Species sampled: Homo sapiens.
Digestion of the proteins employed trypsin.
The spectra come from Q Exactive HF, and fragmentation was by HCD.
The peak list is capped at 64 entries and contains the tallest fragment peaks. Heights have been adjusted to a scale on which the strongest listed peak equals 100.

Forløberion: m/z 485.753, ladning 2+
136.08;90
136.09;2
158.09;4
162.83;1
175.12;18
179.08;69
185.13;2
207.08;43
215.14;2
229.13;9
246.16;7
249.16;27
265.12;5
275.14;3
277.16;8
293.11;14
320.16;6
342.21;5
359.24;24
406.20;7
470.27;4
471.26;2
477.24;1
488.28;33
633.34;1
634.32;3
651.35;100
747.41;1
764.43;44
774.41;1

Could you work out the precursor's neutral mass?
969.491 Da; that is (m/z − 1.00728) times 2.

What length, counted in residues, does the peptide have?
7 residues.

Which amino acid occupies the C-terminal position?
Residue: arginine (R).

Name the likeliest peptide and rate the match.
[+43.0058]-YLYEIAR
Estimated confidence: fairly high, 90%

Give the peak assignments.
175.12 y1; 246.16 y2; 359.24 y3; 488.28 y4; 651.35 y5; 764.43 y6; 207.08 b1; 320.16 b2; 158.09 y1-NH3; 229.13 y2-NH3; 342.21 y3-NH3; 470.27 y4-H2O; 471.26 y4-NH3; 633.34 y5-H2O; 634.32 y5-NH3; 747.41 y6-NH3; 179.08 a1; 477.24 precursor-NH3²⁺; 185.13 int(IA); 249.16 int(LY-CO); 265.12 int(YE-CO); 277.16 int(LY); 293.11 int(YE); 406.20 int(LYE); 136.08 imm Y

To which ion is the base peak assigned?
Peak at m/z 651.35, assigned y5: the last 5 residues (YEIAR), charge 1+.

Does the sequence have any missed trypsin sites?
No, none.

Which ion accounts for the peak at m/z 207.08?
What appears at m/z 207.08 is b1, namely the first residue (Y), charge 1+.